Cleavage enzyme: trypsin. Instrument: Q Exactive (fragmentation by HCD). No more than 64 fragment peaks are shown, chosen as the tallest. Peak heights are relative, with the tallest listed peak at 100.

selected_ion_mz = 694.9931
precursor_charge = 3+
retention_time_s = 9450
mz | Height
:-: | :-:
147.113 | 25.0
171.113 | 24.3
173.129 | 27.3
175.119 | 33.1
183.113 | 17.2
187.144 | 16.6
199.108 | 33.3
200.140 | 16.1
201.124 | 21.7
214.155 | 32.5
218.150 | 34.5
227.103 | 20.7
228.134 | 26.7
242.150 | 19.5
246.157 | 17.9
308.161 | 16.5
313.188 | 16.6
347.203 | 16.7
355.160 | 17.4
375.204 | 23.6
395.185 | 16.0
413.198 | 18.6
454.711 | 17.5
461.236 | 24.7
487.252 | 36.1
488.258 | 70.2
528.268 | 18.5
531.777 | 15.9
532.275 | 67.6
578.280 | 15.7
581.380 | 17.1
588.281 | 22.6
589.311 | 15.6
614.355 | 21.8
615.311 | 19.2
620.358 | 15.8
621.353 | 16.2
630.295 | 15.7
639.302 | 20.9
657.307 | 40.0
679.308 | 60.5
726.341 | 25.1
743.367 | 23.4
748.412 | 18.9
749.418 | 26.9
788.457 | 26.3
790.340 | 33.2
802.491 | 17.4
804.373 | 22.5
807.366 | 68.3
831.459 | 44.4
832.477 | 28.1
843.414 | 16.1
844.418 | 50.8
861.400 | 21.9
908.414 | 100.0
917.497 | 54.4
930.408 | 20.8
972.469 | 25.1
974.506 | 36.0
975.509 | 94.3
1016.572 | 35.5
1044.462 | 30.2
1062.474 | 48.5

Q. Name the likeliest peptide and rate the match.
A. TPTLDEFGSNLTQM(+15.99)ANEAK - 99%

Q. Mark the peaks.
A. y1 = 147.113, a2 = 171.113, b2 = 199.108, y2-H2O = 200.140, y2-NH3 = 201.124, y2 = 218.150, y7-H2O²⁺ = 395.185, y8²⁺ = 454.711, y4 = 461.236, b5 = 528.268, y5 = 532.275, y6-CH4SO = 615.311, b6-H2O = 639.302, b6 = 657.307, y6 = 679.308, y7-CH4SO = 743.367, y7-NH3 = 790.340, b7 = 804.373, y7 = 807.366, y8-CH4SO = 844.418, b8 = 861.400, y8 = 908.414, b10-H2O = 1044.462, b10 = 1062.474

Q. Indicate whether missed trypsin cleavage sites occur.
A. No, none.

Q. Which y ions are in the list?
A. y1, y2, y4, y5, y6, y7 and y8.

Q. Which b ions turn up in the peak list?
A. b2, b5, b6, b7, b8 and b10.